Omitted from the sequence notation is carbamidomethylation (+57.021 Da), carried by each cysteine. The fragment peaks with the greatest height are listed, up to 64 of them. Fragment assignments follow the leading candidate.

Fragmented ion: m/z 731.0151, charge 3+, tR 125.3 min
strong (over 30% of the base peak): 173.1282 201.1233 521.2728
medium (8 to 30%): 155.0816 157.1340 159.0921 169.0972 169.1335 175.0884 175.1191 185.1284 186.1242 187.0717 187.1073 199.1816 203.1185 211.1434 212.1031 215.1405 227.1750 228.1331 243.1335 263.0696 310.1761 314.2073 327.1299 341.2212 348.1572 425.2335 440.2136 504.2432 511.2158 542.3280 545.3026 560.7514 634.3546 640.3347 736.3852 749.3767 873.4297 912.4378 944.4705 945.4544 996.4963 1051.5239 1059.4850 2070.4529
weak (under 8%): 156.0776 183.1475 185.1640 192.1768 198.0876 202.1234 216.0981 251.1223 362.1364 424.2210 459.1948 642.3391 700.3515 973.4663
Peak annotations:
310.18 → y2 +YK
424.22 → y3 +N
521.27 → y4 +P
634.35 → y5 +L
749.38 → y6 +D
912.44 → y7 +Y
1059.49 → y8 +M(ox)
201.12 → b2 +SI
314.21 → b3 +L
504.24 → y4-NH3
425.23 → b4-H2O
640.33 → b6-H2O
173.13 → a2
183.15 → internal-LP-CO
198.09 → internal-QS-H2O
199.18 → internal-IL-CO
211.14 → internal-LP
212.10 → internal-PN
215.14 → internal-LE-CO
216.10 → internal-QS
227.18 → internal-IL
243.13 → internal-LE
263.07 → internal-M(ox)D
348.16 → internal-SLM(ox)
362.14 → internal-M(ox)DV
440.21 → internal-DLPN
Sequence: SILEQSLM(ox)DVM(ox)YDLPNYK (prob. 99%)
Modifications: oxidation on M8 and oxidation on M11
Chemical formula: C96H151N21O33S2
Calculated mass: 2190.0225 Da
Precursor error: +0.5 ppm
Matched intensity: 58%
Backbone bonds with an ion: 9 of 17

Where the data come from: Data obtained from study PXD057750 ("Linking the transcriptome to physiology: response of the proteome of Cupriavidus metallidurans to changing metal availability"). Sampled organism(s): Cupriavidus metallidurans CH34. Conditions of this sample: medium: Tris-buffered mineral salt medium with sodium gluconate. Protease: trypsin. The spectra come from Orbitrap Exploris 480, and fragmentation was by HCD.